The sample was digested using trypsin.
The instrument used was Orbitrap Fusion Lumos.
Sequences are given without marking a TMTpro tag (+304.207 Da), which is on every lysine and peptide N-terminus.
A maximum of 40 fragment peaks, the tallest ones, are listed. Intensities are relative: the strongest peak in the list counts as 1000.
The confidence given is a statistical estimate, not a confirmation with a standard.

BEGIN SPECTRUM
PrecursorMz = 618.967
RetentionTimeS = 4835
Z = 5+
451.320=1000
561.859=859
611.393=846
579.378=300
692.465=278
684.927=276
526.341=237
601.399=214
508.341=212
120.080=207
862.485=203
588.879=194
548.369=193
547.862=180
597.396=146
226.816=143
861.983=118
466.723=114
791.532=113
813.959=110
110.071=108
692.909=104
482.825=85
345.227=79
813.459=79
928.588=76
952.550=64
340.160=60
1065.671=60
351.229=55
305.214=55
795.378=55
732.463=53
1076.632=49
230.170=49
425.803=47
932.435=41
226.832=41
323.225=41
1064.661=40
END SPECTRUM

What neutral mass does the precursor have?
The value is 3089.799 Da, the product of (m/z − 1.00728) and 5.

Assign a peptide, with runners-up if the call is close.
KLNSAVFPGGQGGPLMHVIAGK (prob. 99%)

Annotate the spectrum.
110.071 immonium H
120.080 immonium F
305.214 cleaved tag
340.160 internal-PGGQ
425.803 b(2)++
451.320 y(1)
482.825 b(3)++
508.341 y(2)
526.341 b(4)++
561.859 b(5)++
579.378 y(3)
611.393 b(6)++
684.927 b(7)++
692.465 y(4)
791.532 y(5)
813.459 y(14)++
813.959 y(14)++ M+1
861.983 y(15)++
862.485 y(15)++ M+1
928.588 y(6)